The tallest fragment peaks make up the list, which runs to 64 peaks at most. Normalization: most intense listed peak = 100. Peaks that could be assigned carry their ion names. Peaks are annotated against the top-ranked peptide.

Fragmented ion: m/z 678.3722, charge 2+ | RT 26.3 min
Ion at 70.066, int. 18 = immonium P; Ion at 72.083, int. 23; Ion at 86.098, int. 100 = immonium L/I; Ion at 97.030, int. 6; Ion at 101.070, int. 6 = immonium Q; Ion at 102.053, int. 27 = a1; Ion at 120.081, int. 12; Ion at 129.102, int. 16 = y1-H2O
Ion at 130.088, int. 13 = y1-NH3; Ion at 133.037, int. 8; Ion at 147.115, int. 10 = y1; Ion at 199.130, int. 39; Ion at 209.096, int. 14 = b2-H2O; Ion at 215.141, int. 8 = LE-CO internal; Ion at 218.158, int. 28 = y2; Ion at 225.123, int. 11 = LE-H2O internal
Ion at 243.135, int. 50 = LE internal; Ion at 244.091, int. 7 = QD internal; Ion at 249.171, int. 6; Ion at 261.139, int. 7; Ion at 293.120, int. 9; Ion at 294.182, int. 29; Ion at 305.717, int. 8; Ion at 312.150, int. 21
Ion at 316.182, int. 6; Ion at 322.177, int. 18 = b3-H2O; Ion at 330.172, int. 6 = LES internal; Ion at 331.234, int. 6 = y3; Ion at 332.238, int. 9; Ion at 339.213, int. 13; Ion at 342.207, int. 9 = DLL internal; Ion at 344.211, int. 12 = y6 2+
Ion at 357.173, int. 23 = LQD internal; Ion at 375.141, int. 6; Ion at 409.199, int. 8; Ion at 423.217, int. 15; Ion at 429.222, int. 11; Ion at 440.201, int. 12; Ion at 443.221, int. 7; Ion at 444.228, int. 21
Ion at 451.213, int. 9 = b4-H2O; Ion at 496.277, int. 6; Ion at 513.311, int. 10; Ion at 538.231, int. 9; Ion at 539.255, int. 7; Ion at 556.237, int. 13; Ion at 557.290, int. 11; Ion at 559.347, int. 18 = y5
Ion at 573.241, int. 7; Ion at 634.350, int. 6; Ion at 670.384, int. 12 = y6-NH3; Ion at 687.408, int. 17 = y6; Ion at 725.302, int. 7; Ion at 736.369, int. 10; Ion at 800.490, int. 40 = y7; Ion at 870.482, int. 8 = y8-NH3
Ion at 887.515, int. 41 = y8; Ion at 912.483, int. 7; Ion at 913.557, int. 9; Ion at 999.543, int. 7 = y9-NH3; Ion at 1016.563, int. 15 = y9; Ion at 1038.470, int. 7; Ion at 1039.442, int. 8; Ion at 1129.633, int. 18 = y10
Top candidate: EPLESLQDLLAK
Assignment confidence: firm, 99%
Chemical formula: C60H102N14O21
Calculated monoisotopic mass: 1354.7344 Da
Bond coverage: 9 of 11
From protein: Dynein heavy chain 8, axonemal (LOC724806, A0A7M7MUP1)
Cleavage: one end was not made by the enzyme
Stretches of unproven order: E1-P2, D8-L9

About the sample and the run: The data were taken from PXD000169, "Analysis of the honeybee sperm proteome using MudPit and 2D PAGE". The sample analysed here came from Apis mellifera. The sample: material: sperm; time: adult male, 2-3 weeks after emergence; method: MudPIT, strong cation exchange then C18, Agilent QTOF. Digestion protease: trypsin.